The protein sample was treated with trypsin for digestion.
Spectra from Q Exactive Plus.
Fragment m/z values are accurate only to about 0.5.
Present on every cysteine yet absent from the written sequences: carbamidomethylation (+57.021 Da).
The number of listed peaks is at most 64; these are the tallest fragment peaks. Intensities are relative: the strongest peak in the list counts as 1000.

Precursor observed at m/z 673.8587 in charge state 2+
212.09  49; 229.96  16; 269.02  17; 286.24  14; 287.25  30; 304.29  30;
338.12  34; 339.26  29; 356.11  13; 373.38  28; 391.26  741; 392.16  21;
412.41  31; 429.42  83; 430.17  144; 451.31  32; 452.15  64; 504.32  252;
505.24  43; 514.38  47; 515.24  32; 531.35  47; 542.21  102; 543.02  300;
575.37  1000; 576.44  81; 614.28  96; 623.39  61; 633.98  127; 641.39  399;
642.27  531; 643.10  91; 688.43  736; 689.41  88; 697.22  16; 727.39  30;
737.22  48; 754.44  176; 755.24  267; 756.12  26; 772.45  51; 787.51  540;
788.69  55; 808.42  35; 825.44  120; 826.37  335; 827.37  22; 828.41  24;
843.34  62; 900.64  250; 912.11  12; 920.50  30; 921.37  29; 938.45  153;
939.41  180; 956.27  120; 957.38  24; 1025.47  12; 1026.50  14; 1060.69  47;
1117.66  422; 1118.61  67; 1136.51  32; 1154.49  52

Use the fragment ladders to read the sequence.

Precursor at m/z 673.8587 and 2+, hence neutral mass 1345.703 Da.

y ladder, read from the C-terminal end, beginning with water plus a proton (19.018):
y2 304.29: +285.27 = a gap (could be E + R, or V + W, in either order)
y3 391.26: +86.97 = S
y4 504.32: +113.06 = L/I
y5 575.37: +71.05 = A
y6 688.43: +113.06 = L/I
y7 787.51: +99.08 = V
y8 900.64: +113.13 = L/I
y9 1060.69: +160.05 = C(+57.02)
y10 1117.66: +56.97 = G
End of the y ladder to MH+: 229.05 = a gap (could be D + N, or K/Q + T, in either order)

The b-ion series, read from the N-terminus, with a start of 1.007 (one proton):
b ion 772.45: +771.44 = an unassigned stretch
b ion 843.34: +70.89 = A

Result: {229.05}GCLVLALS{285.27}, incomplete where a mass is shown. L stands for leucine or isoleucine, which have the same mass.

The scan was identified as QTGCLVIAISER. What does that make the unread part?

The gap of 229.05 is QT, calculated 229.106.
The gap of 285.27 is ER, calculated 285.144.
Its calculated mass is 1345.702 Da, and the precursor gives 1345.703.

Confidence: 99%
Fragment ions: 212.09 = b2-H2O; 286.24 = y2-H2O; 304.29 = y2; 391.26 = y3; 392.16 = y3+i; 430.17 = b4-NH3; 504.32 = y4; 505.24 = y4+i; 542.21 = b5-H2O; 575.37 = y5; 576.44 = y5+i; 641.39 = b6-H2O; 688.43 = y6; 689.41 = y6+i; 754.44 = b7-H2O; 772.45 = b7; 787.51 = y7; 788.69 = y7+i; 825.44 = b8-H2O; 843.34 = b8; 900.64 = y8; 938.45 = b9-H2O; 1060.69 = y9; 1117.66 = y10; 1118.61 = y10+i